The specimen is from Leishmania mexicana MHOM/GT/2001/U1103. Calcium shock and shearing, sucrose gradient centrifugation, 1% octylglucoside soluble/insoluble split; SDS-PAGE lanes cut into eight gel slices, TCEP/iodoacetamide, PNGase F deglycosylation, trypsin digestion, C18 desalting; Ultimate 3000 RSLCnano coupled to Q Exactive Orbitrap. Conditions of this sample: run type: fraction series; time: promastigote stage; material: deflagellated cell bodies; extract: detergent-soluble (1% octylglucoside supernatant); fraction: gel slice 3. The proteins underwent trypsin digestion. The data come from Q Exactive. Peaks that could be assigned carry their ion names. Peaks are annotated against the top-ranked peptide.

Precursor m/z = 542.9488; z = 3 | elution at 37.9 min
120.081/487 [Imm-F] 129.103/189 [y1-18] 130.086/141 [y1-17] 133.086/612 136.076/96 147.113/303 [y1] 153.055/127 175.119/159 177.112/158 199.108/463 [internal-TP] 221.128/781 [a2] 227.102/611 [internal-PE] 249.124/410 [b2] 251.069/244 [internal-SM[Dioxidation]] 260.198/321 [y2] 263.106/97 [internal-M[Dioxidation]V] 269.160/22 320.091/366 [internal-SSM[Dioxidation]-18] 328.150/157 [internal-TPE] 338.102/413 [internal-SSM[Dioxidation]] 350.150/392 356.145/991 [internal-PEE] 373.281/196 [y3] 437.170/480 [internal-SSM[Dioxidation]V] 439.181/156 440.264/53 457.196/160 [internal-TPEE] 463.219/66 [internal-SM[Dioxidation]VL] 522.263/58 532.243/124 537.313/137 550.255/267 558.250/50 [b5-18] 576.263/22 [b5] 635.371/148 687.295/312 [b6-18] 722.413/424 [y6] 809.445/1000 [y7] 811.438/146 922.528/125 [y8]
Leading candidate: TFTPEEISSM[Dioxidation]VLLK, 0.85 / something else, 0.15
Mods: dioxidation on M10 | Intensity explained: 77% | Protein: Heat shock 70 kDa protein (LMXM_28_2770, E9B099) | Protein positions: 114-127 | Taxon: Leishmania mexicana